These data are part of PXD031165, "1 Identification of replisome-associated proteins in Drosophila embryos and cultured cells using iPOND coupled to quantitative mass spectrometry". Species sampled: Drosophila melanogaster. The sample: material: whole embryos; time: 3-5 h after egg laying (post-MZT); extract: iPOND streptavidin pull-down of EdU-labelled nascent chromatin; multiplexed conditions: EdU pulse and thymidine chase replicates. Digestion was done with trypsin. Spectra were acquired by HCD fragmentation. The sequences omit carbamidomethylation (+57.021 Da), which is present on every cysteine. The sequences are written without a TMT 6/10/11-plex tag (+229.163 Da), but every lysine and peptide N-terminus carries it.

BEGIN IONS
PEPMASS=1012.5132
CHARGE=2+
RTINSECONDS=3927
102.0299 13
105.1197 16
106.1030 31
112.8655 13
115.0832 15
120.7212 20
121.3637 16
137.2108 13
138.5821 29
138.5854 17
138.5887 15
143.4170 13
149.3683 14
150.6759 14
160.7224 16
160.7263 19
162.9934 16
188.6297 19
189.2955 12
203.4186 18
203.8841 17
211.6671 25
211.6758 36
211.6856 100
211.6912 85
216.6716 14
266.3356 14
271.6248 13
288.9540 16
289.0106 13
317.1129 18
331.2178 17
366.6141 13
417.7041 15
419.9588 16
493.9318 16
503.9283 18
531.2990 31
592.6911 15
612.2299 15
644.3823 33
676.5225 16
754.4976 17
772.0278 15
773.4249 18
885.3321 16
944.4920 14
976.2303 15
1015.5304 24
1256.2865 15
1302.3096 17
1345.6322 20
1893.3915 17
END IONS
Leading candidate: TEALENGAAGGLSSGVSQF - 0.70 / something unlisted - 0.30
Neutral mass: 2023.012 Da
Labelled peaks:
331.2178,b1
531.2990,b3
644.3823,b4
773.4249,b5
944.4920,b7
1015.5304,b8